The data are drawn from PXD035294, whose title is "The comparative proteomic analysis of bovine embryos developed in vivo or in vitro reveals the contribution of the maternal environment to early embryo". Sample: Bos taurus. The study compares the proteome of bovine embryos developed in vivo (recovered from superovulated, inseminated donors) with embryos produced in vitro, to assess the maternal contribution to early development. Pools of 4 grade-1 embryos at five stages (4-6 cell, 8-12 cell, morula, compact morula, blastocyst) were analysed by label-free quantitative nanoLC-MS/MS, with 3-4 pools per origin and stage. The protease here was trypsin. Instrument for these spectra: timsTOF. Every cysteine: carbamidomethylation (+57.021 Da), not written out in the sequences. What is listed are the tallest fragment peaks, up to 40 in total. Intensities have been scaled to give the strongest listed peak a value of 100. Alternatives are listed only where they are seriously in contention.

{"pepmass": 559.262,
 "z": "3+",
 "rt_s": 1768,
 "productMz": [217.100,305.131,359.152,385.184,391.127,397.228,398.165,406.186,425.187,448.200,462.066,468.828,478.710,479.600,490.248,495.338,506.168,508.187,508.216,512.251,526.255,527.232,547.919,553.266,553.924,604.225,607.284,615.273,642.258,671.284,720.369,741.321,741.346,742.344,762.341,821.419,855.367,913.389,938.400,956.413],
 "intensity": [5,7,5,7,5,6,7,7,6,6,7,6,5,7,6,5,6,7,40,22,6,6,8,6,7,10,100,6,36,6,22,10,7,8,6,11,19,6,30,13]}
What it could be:
  FNAHGDVNTIVCNSK (0.99)
Modified residues: only the fixed ones; Measured neutral mass: 1674.764 Da
Peak annotations: y4 (508.216), y5 (607.284), y6 (720.369), y7 (821.419), b5 (527.232), b6 (642.258), b7 (741.321), b8 (855.367), b9 (956.413), b9++ (478.710), b9-H2O (938.400), b10-H2O++ (526.255), p-H2O+++ (553.266)